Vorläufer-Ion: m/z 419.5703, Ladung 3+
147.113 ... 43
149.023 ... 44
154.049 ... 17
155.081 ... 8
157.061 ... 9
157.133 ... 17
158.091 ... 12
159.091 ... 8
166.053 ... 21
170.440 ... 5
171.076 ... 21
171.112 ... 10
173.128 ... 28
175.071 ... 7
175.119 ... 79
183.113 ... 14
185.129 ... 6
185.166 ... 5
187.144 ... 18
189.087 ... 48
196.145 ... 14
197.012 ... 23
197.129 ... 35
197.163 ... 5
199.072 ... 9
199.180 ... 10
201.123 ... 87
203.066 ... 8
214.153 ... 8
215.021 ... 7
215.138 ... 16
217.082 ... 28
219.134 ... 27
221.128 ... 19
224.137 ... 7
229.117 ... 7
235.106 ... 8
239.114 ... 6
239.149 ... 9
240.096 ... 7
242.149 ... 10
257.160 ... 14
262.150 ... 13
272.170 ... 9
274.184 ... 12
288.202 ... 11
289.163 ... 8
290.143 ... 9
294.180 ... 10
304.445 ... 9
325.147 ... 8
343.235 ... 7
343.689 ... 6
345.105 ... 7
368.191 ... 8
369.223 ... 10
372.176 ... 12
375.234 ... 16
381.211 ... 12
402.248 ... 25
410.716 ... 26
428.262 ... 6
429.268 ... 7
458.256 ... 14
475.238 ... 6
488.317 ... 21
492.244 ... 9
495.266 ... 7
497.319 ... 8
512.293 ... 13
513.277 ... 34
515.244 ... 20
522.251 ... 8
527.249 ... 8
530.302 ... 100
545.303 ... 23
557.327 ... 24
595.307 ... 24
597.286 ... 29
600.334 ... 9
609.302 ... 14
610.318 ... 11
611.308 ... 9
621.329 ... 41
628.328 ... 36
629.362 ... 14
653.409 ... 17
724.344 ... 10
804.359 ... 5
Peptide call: KQEELVQQVR (near certain)
PTMs: none | Chemical formula: C53H93N17O18 | Calculated monoisotopic mass: 1255.6884 Da | Mass error: +0.5 ppm | Intensity explained: 26% | Cleavages seen: 7 of 9 | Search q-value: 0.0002 | From protein: Methyl-CpG-binding domain protein 3 (MBD3, O95983) | Species: Homo sapiens | Order taken from the database: K1-Q2
Fragment annotation:
158.091	y1-NH3
175.119	y1
239.149	b2-H2O
257.160	b2
274.184	y2
368.191	b3-H2O
372.176	internal EEL
402.248	y3
512.293	y4-H2O
513.277	y4-NH3
515.244	b4
530.302	y4
600.334	a5
610.318	b5-H2O
611.308	b5-NH3
628.328	b5

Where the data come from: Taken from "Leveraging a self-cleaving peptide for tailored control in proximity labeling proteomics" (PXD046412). Sample from Homo sapiens. The study tests a T2A self-cleaving peptide and a non-cleavable mutant as matched controls for TurboID proximity labeling, so that the protein of interest is present in both experimental and control setups. It is applied to find interactors of the glucocorticoid receptor and the SARS-CoV-2 nucleocapsid and NSP7 proteins in doxycycline-inducible human cells. Conditions of this sample: material: cells; extract: streptavidin pull-down of biotinylated proteins. The enzyme used for digestion was trypsin. MS used: Q Exactive HF. These are deconvoluted peaks, so an ion of higher charge, the precursor included, can appear at its 1+ m/z.